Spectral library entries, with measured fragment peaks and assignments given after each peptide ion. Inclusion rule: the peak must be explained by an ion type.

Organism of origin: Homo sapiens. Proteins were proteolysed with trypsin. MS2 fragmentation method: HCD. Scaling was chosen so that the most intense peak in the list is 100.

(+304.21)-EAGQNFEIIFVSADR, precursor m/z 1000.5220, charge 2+
-----
  175.119 / 100 (y1)
  406.261 / 18 (a1)
  434.258 / 58 (b1)
  448.214 / 16 (y4)
  505.296 / 23 (b2)
  547.284 / 17 (y5)
  690.374 / 19 (b4)
  694.349 / 19 (y6)
  920.517 / 37 (y8)
  951.477 / 23 (b6)
  1080.531 / 50 (b7)
  1193.610 / 34 (b8)
  1495.744 / 28 (y13)
  1566.788 / 38 (y14)
-----
Probability correct: 0.99

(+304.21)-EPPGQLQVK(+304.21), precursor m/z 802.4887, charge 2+
-----
  283.140 / 11 (int(PGQ))
  305.216 / 19 (cleaved tag)
  380.193 / 17 (int(PPGQ))
  406.264 / 29 (a1)
  434.259 / 100 (b1)
  451.322 / 37 (y1)
  493.276 / 11 (int(PPGQL))
  531.311 / 10 (b2)
  537.336 / 9 (y7^2+)
  550.390 / 24 (y2)
  585.862 / 69 (y8^2+)
  621.334 / 18 (int(PPGQLQ))
  661.420 / 7 (y3-17)
  678.448 / 22 (y3)
  791.532 / 17 (y4)
  813.444 / 12 (b5)
  926.530 / 8 (b6)
  976.611 / 11 (y6)
  1054.592 / 8 (b7)
  1073.663 / 22 (y7)
  1153.681 / 7 (y8-17)
  1170.717 / 89 (y8)
-----
Probability correct: 0.99

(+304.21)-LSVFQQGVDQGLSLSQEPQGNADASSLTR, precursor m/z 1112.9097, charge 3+
-----
  120.081 / 11 (imm. F)
  175.119 / 14 (y1)
  216.098 / 6 (int(SQ))
  226.118 / 9 (int(PQ))
  244.093 / 7 (int(DQ))
  276.166 / 7 (y2)
  301.114 / 8 (int(DQG))
  418.300 / 16 (b1)
  476.282 / 8 (y4)
  505.332 / 14 (b2)
  563.314 / 10 (y5)
  586.389 / 6 (b3-18)
  604.400 / 35 (b3)
  608.798 / 15 (y12^2+)
  634.350 / 36 (y6)
  749.377 / 13 (y7)
  751.468 / 35 (b4)
  820.415 / 13 (y8)
  879.526 / 35 (b5)
  934.456 / 6 (y9)
  991.477 / 27 (y10)
  1007.584 / 24 (b6)
  1064.606 / 20 (b7)
  1119.536 / 6 (y11)
  1163.675 / 24 (b8)
  1198.578 / 6 (y12-18)
  1199.565 / 8 (y12-17)
  1216.589 / 100 (y12)
  1278.700 / 15 (b9)
  1345.631 / 16 (y13)
  1406.760 / 6 (b10)
  1463.782 / 6 (b11)
  1473.688 / 8 (y14)
  1560.721 / 20 (y15)
  1760.837 / 8 (y17)
-----
Probability correct: 0.99

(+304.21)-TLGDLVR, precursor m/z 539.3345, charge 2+
-----
  112.087 / 7 (imm. R-17)
  158.092 / 16 (y1-17)
  175.119 / 96 (y1)
  257.161 / 10 (y2-17)
  274.187 / 9 (y2)
  286.139 / 11 (int(LGD))
  305.216 / 9 (cleaved tag)
  387.271 / 100 (y3)
  406.265 / 12 (b1)
  519.349 / 7 (b2)
  672.403 / 8 (y6)
  691.397 / 88 (b4)
  804.481 / 31 (b5)
-----
Probability correct: 0.99